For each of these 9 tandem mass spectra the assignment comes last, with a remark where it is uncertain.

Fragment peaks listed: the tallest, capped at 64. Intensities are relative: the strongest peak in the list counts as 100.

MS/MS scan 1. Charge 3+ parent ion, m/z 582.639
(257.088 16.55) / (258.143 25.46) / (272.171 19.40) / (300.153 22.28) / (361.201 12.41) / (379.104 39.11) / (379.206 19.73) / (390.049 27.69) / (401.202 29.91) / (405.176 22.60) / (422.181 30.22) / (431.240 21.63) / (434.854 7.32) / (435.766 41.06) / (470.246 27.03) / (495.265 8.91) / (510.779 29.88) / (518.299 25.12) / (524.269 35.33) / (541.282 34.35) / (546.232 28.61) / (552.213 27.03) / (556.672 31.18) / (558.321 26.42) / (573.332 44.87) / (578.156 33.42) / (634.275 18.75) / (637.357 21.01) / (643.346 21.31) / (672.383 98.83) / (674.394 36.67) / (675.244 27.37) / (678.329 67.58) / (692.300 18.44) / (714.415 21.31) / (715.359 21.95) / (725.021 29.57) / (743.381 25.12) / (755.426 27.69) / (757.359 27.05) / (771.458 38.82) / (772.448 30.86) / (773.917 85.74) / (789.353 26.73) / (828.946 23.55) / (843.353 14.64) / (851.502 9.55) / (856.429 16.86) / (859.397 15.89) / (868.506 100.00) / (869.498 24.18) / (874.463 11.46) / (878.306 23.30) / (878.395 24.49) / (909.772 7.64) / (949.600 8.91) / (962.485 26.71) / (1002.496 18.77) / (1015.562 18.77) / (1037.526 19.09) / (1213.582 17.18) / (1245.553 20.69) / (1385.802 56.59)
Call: AEC(cam)LEKFPVIQHFK (0.90)
Modifications: carbamidomethylation on C3; Cleavages seen: 6 of 13; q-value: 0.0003; Observed mass: 1744.895 Da
Matched peaks: 868.506 = y7, 672.383 = y5, 1385.802 = y11, 771.458 = y6, 518.299 = internal-LEKF, 878.395 = b7, 828.946 = y13-18^2+, 431.240 = y3, 379.206 = internal-IQH, 1015.562 = y8

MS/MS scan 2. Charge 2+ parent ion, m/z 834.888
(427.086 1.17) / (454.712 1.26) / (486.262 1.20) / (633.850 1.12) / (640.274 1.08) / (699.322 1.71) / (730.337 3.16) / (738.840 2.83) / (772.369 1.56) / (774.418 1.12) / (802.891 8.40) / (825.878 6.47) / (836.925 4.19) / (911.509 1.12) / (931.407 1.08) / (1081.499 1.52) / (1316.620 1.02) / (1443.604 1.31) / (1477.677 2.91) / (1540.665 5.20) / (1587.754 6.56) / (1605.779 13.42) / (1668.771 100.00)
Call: KPM(ox)SQEEMEFIQR (0.85); else something unlisted (0.15)
Modifications: oxidation on M3; Cleavages seen: 3 of 12; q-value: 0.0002; Observed mass: 1667.761 Da
Matched peaks: 1668.771 = parent, 802.891 = parent-64^2+, 825.878 = parent-18^2+, 1540.665 = y12, 738.840 = b12-18^2+, 699.322 = b6-18, 1081.499 = y8, 1443.604 = y11, 640.274 = y10-17^2+

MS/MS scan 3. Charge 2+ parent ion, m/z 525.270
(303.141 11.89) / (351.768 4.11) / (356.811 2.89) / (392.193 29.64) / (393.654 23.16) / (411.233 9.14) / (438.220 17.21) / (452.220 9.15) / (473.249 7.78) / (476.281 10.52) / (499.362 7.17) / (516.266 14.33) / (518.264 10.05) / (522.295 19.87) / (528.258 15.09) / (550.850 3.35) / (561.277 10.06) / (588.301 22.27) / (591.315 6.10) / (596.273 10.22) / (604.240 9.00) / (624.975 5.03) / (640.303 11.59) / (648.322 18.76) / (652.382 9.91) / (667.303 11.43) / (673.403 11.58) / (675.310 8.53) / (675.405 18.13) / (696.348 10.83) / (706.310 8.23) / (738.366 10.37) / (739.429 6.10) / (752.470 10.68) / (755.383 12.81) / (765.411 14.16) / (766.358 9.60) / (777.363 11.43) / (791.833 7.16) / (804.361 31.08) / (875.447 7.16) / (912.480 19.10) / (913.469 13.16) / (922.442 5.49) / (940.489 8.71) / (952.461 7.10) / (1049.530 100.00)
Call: HFDKFEVK (0.98)
Modifications: none; Cleavages seen: 5 of 7; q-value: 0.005; Observed mass: 1048.525 Da
Matched peaks: 804.361 = b6, 522.295 = y4, 912.480 = y7, 528.258 = b4, 516.266 = parent-18^2+, 765.411 = y6, 452.220 = b7^2+

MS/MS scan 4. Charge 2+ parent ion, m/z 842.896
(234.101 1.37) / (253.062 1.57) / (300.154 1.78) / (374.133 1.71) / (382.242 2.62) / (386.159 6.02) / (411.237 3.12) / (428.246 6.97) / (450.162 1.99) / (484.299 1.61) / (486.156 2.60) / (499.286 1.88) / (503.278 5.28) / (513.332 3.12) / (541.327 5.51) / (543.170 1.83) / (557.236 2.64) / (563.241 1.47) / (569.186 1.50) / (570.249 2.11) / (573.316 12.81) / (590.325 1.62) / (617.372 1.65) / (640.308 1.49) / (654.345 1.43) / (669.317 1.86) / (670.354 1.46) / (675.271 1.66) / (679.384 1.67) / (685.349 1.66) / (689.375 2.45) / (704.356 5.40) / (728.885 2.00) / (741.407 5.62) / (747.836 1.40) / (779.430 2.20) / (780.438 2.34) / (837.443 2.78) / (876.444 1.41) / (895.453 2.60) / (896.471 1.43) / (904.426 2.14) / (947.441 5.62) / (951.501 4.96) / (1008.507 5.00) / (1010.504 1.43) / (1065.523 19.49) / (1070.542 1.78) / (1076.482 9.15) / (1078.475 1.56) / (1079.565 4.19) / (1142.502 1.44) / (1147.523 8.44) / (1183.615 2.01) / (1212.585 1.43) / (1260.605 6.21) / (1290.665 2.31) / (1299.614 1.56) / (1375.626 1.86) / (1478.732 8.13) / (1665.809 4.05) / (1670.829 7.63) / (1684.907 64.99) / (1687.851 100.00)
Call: VGNDSFGNDYIENLK (0.90)
Modifications: none; Cleavages seen: 6 of 14; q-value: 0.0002; Observed mass: 1683.777 Da
Matched peaks: 1065.523 = y9, 503.278 = y4, 1008.507 = y8, 779.430 = y6, 1299.614 = y11, 1212.585 = y10, 876.444 = y7-18

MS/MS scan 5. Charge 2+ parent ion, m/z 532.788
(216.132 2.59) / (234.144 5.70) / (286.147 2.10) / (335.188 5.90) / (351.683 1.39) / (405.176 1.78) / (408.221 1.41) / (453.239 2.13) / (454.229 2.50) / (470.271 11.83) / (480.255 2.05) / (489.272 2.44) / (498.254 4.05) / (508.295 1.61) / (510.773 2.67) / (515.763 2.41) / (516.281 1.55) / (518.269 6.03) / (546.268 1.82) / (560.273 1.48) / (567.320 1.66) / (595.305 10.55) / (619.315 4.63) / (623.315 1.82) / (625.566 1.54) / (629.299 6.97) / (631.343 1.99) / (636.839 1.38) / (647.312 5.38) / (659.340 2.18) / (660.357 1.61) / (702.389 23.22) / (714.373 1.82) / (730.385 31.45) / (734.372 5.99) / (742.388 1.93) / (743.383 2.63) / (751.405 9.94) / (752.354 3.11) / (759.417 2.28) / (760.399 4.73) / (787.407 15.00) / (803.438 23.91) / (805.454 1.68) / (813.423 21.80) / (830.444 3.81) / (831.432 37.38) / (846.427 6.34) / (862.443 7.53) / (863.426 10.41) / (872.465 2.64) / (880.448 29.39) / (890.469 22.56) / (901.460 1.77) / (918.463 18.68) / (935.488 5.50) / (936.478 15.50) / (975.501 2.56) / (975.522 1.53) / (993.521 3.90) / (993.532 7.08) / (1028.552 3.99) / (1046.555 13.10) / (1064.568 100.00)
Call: ALERPYTSK (0.99)
Modifications: none; Cleavages seen: 8 of 8; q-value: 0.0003; Observed mass: 1063.561 Da
Matched peaks: 1064.568 = parent, 831.432 = b7, 730.385 = b6, 880.448 = y7, 803.438 = a7, 702.389 = a6, 890.469 = a8, 813.423 = b7-18, 918.463 = b8, 470.271 = b4, 595.305 = y5, 863.426 = y7-17, 751.405 = y6, 862.443 = y7-18, 993.532 = y8, 518.269 = internal-RPYT, 335.188 = y3, 234.144 = y2, 498.254 = y4, 216.132 = y2-18, 453.239 = b4-17, 546.268 = internal-ERPY, 567.320 = b5, 975.522 = y8-18

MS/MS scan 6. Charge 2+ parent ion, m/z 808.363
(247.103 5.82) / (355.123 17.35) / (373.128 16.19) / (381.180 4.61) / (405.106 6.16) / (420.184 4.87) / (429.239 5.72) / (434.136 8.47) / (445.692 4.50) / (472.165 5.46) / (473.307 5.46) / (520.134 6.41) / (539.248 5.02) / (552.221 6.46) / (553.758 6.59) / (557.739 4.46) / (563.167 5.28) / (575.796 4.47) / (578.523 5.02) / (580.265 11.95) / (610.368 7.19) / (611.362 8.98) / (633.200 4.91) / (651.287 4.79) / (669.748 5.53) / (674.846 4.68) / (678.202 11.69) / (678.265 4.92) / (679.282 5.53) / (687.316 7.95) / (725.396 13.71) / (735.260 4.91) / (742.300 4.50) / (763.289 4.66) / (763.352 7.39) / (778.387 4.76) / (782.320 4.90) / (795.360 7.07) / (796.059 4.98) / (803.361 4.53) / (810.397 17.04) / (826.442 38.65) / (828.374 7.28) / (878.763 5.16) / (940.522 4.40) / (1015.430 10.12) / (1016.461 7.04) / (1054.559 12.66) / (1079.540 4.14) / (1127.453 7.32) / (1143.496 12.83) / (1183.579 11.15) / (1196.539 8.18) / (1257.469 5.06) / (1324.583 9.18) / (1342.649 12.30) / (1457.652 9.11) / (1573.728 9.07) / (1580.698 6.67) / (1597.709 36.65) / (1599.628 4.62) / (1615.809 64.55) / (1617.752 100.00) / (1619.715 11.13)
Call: SADC(cam)EDITNHNVLK (0.90)
Modifications: carbamidomethylation on C4; Cleavages seen: 8 of 13; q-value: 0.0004; Observed mass: 1614.711 Da
Matched peaks: 1342.649 = y11, 678.202 = b6, 1457.652 = y12, 434.136 = b4, 610.368 = y5, 473.307 = y4, 563.167 = b5, 1257.469 = b11

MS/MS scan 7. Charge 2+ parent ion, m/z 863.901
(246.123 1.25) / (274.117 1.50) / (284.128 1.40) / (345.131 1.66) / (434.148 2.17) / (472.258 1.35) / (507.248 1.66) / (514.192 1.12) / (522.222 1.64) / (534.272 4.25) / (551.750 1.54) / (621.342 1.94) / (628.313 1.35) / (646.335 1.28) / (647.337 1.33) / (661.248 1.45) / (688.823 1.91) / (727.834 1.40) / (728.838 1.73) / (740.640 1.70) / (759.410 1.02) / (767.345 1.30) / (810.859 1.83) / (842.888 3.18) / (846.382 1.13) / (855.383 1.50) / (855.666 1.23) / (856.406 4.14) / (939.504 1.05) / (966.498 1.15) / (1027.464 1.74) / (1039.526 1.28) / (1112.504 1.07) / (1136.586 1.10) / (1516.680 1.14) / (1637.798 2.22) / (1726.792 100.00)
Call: C(cam)LC(cam)PEGFSLSSTGRR (0.60); else something unlisted (0.40)
Observed mass: 1725.787 Da
Matched peaks: 1726.792 = parent, 434.148 = b3, 855.383 = parent-17^2+, 274.117 = b2, 472.258 = y4-17, 647.337 = y12^2+, 646.335 = y6-17, 246.123 = a2, 759.410 = y7-17

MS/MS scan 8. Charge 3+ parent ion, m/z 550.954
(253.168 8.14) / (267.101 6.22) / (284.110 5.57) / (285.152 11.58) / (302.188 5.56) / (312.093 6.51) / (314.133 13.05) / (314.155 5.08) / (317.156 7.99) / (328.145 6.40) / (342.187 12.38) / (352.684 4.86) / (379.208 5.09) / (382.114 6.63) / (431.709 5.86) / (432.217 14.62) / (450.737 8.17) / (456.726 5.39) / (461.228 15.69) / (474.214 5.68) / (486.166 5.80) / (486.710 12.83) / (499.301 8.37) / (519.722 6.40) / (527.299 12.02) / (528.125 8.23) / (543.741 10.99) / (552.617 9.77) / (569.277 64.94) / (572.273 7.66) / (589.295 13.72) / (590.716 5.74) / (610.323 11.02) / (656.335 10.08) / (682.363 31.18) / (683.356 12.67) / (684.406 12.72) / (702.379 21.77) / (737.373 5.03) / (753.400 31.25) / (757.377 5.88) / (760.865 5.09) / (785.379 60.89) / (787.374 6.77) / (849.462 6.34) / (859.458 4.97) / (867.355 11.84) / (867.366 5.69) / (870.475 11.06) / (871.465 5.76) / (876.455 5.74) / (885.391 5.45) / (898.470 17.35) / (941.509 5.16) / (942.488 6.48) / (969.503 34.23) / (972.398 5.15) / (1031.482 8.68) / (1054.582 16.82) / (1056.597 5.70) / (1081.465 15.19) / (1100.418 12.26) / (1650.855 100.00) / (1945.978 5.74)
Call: LREQEELALHEQR (0.99)
Modifications: none; Cleavages seen: 8 of 12; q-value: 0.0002; Observed mass: 1649.840 Da
Matched peaks: 1650.855 = parent, 569.277 = y4, 785.379 = b6, 969.503 = b8, 753.400 = y6, 682.363 = y5, 898.470 = b7, 461.228 = y11^3+, 432.217 = y3, 527.299 = b4, 610.323 = b10^2+, 656.335 = b5, 499.301 = a4, 253.168 = b2-17, 849.462 = y7-17, 941.509 = a8, 760.865 = y12-17^2+

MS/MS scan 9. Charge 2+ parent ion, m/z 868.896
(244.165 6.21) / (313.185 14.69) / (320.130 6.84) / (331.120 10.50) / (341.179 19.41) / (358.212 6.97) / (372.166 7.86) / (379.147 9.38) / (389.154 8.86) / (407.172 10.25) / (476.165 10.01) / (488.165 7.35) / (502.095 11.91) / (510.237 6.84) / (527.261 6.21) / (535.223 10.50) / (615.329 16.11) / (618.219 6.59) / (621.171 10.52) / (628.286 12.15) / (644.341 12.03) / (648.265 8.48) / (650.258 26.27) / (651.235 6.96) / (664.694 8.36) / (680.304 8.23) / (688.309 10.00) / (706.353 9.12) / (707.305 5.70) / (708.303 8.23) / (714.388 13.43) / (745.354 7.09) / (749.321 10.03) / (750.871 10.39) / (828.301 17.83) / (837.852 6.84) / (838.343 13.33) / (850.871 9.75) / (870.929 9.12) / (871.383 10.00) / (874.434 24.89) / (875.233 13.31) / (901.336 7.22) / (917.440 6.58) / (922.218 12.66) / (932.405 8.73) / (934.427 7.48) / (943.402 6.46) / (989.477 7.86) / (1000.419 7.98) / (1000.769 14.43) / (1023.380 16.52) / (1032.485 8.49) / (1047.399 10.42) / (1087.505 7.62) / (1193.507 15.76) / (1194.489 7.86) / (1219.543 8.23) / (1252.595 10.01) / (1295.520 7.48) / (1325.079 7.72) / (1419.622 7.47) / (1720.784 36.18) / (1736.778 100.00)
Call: (pyro)-QAHSQDVNC(cam)VAWNPK (0.99)
Modifications: cyclisation to pyroglutamate on the N-terminus and carbamidomethylation on C9; Cleavages seen: 11 of 14; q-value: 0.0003; Observed mass: 1735.777 Da
Matched peaks: 1736.778 = parent, 650.258 = b6, 874.434 = y7, 341.179 = y3-17, 1023.380 = b9, 615.329 = y5, 1193.507 = b11, 714.388 = y6, 535.223 = b5, 407.172 = b4, 749.321 = b7, 389.154 = b4-18, 372.166 = internal-AWN, 358.212 = y3, 320.130 = b3, 244.165 = y2, 527.261 = y4-17

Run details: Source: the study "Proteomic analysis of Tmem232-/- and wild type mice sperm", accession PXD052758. Sample source (organism): Mus musculus. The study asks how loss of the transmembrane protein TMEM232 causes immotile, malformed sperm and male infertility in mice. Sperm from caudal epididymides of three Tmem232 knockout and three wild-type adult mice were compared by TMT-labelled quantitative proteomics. The proteins underwent trypsin digestion. The mass spectrometer used for acquisition was timsTOF Pro. Where isotope peaks gave a fragment's charge, it was converted to its singly charged m/z.